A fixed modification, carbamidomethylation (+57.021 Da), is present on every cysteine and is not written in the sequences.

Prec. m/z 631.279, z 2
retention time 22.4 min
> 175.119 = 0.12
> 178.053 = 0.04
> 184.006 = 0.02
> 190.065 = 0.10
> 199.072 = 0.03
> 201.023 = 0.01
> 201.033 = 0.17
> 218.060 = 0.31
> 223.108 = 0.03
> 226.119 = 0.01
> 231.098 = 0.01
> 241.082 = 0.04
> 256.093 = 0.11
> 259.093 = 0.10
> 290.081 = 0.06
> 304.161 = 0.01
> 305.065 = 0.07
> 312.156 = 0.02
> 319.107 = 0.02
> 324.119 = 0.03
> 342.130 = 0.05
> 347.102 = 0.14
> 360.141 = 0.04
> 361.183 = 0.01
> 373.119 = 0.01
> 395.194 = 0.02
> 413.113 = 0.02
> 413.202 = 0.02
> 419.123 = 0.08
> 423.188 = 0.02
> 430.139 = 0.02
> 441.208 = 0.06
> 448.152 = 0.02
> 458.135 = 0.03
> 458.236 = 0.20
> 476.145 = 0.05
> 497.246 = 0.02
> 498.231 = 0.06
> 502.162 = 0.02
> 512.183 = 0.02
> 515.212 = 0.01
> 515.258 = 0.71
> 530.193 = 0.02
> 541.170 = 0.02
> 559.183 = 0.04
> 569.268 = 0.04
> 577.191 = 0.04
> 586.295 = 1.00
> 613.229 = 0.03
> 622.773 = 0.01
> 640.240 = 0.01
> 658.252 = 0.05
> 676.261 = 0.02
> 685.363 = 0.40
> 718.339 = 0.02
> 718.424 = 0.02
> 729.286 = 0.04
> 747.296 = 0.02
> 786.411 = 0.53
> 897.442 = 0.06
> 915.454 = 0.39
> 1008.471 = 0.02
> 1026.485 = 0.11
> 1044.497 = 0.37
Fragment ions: [(175.12, "y1"), (190.07, "a2"), (218.06, "b2"), (226.12, "int(AGP)"), (231.10, "int(ET)"), (241.08, "int(EE-H2O)"), (259.09, "int(EE)"), (290.08, "int(CE)"), (304.16, "y2"), (319.11, "a3"), (342.13, "int(EET-H2O)"), (347.10, "b3"), (360.14, "int(EET)"), (361.18, "y3"), (419.12, "int(CEE)"), (441.21, "y4-NH3"), (448.15, "a4"), (458.14, "b4-H2O"), (458.24, "y4"), (476.15, "b4"), (497.25, "y5-H2O"), (498.23, "y5-NH3"), (515.26, "y5"), (559.18, "b5-H2O"), (569.27, "y6-NH3"), (577.19, "b5"), (586.30, "y6"), (658.25, "b6-H2O"), (676.26, "b6"), (685.36, "y7"), (729.29, "b7-H2O"), (747.30, "b7"), (786.41, "y8"), (897.44, "y9-H2O"), (915.45, "y9"), (1026.49, "y10-H2O"), (1044.50, "y10")]
Candidate peptides:
1. GCEETVAGPGER (confidence 0.99)
Molecular formula: C49H80N16O21S | Intensity explained: 86% | Backbone bonds with an ion: 10 of 11 | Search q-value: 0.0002 | From protein: Endothelin-3 (Edn3, P48299)

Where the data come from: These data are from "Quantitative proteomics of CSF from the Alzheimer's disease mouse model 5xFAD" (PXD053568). The material is from Mus musculus. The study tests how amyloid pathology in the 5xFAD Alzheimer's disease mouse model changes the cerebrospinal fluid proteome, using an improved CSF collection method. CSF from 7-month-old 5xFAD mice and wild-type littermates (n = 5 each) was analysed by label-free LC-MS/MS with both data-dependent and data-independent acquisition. Recorded for this sample: material: cerebrospinal fluid. The digestion used trypsin. The mass spectrometer used was Q Exactive HF, with HCD as the fragmentation method.